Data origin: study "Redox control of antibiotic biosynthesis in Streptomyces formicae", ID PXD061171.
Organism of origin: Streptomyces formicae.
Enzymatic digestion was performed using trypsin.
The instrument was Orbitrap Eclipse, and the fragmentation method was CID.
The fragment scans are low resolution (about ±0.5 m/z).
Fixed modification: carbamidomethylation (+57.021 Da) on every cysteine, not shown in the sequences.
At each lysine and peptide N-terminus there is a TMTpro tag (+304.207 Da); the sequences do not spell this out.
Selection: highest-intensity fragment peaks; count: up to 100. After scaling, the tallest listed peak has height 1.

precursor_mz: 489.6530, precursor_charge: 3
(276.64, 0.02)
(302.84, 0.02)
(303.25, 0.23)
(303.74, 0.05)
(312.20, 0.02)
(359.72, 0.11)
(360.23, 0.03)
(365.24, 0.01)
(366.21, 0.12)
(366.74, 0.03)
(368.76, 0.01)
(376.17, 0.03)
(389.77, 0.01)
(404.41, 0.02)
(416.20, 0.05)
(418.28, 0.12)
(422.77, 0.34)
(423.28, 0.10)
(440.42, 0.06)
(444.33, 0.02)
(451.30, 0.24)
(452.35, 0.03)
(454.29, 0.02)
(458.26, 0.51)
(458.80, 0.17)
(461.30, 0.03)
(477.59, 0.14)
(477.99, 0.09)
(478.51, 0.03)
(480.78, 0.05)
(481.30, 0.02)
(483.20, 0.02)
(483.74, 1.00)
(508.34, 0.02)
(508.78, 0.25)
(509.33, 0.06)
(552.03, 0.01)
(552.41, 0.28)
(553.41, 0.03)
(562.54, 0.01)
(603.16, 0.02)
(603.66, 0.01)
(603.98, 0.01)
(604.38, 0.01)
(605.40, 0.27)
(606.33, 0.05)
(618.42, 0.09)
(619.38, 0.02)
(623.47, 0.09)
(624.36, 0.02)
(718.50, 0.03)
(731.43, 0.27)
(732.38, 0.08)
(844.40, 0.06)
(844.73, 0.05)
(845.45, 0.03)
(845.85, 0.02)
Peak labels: y1 (451.30), y2 (552.41), y3 (623.47), y3 2+ (312.20), b1 (418.28), b3 (618.42), b4 (731.43), b4 2+ (366.21), b5 2+ (422.77), b6 2+ (458.26), b7 2+ (508.78), y3-H2O (605.40), y4-H2O (718.50), y4-H2O 2+ (359.72), a2 (461.30), precursor-H2O 3+ (483.74), y1 13C (452.35), y2 13C (553.41), y3-H2O 13C (606.33), b3 13C (619.38), y3 13C (624.36), b4 13C (732.38)
Call: LAELLATK (confident)
Molecular formula: C55[13C]14H121N11[15N]4O18
Mass error: +0.4 ppm
Intensity explained: 72%
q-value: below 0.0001
Source protein: 3,7-dideoxy-D-threo-hepto-2, 6-diulosonate synthase (KY5_6733, A0A291QJ63)
Species: Streptomyces formicae
Neutral mass: 1465.937 Da